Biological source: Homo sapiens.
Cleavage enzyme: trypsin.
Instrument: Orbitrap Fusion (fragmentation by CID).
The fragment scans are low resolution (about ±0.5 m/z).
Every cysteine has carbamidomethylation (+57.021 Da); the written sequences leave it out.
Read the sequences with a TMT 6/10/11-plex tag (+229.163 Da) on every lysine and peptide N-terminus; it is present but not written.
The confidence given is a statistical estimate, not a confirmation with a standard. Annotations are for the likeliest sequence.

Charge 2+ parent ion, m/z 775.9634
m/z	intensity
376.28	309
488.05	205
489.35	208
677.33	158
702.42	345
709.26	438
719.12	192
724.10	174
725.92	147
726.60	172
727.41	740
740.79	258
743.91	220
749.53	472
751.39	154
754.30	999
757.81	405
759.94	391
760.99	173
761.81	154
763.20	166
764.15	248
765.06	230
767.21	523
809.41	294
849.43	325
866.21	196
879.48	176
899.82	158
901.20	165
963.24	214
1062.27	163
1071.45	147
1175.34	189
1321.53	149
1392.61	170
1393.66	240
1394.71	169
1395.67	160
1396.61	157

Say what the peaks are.
y1 +K (376.28); y2 +I (489.35); y4 +NV (702.42); b2 +EE (488.05); b6 (963.24); b7 +V (1062.27); y5 or b5 (849.43); p-H2O^2+ (767.21)

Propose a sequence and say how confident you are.
EETLFNVIK (prob. 99%)

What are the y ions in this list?
y1, y2 and y4.